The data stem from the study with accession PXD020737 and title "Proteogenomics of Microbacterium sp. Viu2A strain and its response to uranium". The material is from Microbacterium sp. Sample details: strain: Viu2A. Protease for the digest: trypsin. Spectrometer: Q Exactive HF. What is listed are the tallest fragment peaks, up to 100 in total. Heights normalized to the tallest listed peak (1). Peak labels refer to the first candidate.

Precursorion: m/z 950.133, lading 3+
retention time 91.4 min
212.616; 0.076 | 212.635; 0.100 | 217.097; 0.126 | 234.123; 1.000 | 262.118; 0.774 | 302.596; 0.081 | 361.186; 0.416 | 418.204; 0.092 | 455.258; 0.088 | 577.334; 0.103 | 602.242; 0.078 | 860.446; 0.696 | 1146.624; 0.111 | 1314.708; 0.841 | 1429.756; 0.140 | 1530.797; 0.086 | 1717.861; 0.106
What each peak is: 234.123 (a2), 262.118 (b2), 361.186 (b3), 418.204 (b4), 455.258 (PATGK internal), 577.334 (y5), 860.446 (y8), 1146.624 (y11), 1314.708 (y13), 1429.756 (y14), 1530.797 (y15)
Hits:
* NFVGLADGTQEWTDPATGKPGEGPLYK [90%]
PTMs: none
Chemical formula: C128H190N32O42
Calculated monoisotopic mass: 2847.3715 Da
Intensity explained: 88%
From protein: Peptidyl-prolyl cis-trans isomerase (F6W70_16750, A0A4Y4B4N0)
Residues whose order the peaks leave open: N1-F2, L5-W12, P15-A16, T17-K19, P20-E22, G23-K27